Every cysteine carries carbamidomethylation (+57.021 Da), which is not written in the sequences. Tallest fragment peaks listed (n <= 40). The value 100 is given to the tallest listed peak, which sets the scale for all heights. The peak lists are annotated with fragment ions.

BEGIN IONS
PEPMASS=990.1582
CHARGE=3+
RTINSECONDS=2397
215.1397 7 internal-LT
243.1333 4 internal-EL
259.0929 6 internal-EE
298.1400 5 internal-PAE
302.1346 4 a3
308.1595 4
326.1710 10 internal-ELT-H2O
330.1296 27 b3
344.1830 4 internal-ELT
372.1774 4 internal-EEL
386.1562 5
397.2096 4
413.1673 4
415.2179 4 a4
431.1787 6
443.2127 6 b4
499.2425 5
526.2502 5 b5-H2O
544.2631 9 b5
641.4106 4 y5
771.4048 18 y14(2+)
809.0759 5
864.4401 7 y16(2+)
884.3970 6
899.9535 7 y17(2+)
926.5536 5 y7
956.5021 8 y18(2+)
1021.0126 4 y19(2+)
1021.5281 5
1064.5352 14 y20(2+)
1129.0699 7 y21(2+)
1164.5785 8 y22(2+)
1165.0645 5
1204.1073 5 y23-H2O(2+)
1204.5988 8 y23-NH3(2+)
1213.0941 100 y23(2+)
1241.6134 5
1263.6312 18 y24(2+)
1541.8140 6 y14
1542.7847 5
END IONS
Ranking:
#1 AEELTPAESELAADAAGTEGEERPIKQR: highly likely, 90%
Modifications: none | Formula: C123H202N36O49 | Theoretical neutral mass: 2967.4421 Da | Precursor mass error: +3.6 ppm | Matched intensity: 84% | Bonds covered: 13 of 27 | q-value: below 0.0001 | Measured neutral mass: 2967.453 Da

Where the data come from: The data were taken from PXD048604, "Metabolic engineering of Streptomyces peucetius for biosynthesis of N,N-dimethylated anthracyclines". Species of origin: Streptomyces peucetius subsp. caesius. Digested with trypsin. Run on Q Exactive HF, fragmented with HCD.